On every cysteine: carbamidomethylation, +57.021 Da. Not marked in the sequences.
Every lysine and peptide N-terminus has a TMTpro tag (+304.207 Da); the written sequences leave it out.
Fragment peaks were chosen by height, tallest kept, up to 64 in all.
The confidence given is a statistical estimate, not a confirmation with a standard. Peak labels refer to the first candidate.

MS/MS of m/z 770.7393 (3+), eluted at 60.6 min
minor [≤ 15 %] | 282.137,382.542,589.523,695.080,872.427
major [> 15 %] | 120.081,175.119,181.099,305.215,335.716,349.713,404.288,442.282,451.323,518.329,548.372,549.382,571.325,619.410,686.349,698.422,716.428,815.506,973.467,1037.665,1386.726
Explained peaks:
mz,ion
175.119,y1 +R
442.282,y4 +PLG
571.325,y5 +E
686.349,y6 +D
872.427,y8 +AD
973.467,y9 +T
404.288,b1 +V
518.329,b2 +N
716.428,b4 +PT
815.506,b5 +V
698.422,b4-H2O
120.081,imm(F)
305.215,tag ion
Likeliest peptide: VNPTVFFDITADDEPLGR, very strong
Mods: only the fixed ones
Precursor error: +4.2 ppm
Matched intensity: 59%
Cleavages seen: 10 of 17
Protein match: Peptidyl-prolyl cis-trans isomerase A (Ppia, P17742)
Protein positions: 2-19
Taxon: Mus musculus

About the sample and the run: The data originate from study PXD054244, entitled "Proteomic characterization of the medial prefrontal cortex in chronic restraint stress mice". The sample material stems from Mus musculus. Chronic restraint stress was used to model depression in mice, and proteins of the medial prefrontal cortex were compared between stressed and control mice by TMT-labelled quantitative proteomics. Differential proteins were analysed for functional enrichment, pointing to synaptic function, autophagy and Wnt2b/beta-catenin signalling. Recorded for this sample: material: medial prefrontal cortex. Peptides were produced with trypsin as the protease. MS instrument: Orbitrap Fusion Lumos.